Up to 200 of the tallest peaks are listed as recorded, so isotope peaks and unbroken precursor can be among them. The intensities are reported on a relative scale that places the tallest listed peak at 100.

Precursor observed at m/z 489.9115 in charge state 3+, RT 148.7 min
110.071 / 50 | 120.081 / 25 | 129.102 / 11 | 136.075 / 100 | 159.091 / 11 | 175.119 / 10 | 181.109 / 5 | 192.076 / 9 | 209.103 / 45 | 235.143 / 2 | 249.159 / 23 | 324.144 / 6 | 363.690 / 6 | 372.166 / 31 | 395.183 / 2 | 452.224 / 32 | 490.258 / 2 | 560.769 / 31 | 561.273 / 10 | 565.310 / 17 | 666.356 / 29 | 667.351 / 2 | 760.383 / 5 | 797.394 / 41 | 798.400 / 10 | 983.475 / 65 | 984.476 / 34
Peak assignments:
175.119: y1
452.224: y3
565.310: y4
666.356: y5
797.394: y6
983.475: y7
560.769: y8²⁺
249.159: a2
181.109: internal AH-CO
209.103: internal AH
324.144: internal HW
372.166: internal YAH
395.183: internal AHW
110.071: imm(H)
136.075: imm(Y)
159.091: imm(W)
561.273: y8²⁺ isotope
798.400: y6 isotope
984.476: y7 isotope
Assignment: LYAHWMTINYR
Chance of being right: 99%
Lower-ranked matches: n/a
Elemental formula: C69H98N18O16S
Calculated monoisotopic mass: 1466.7129 Da
Error: -0.1 ppm
Intensity explained: 90%
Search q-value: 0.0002
Protein match: GDP-mannose 4,6-dehydratase (gmd, Q88LX8)
Protein's organism: Pseudomonas putida
Precursor neutral mass: 1466.713 Da
Residues the ladder does not order: L1-A3, N9-Y10

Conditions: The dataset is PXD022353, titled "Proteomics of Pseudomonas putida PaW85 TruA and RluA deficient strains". In terms of species, the sample is from Pseudomonas putida KT2440. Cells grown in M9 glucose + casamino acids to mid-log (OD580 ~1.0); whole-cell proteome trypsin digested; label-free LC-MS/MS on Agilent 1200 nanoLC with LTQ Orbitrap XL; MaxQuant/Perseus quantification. The sample: strain: PaW85 (KT2440 isogenic); material: whole cells; genotype: wild type; medium: M9 glucose + casamino acids; time: mid-log phase. For digestion, trypsin was used. The instrument in this experiment was LTQ Orbitrap XL.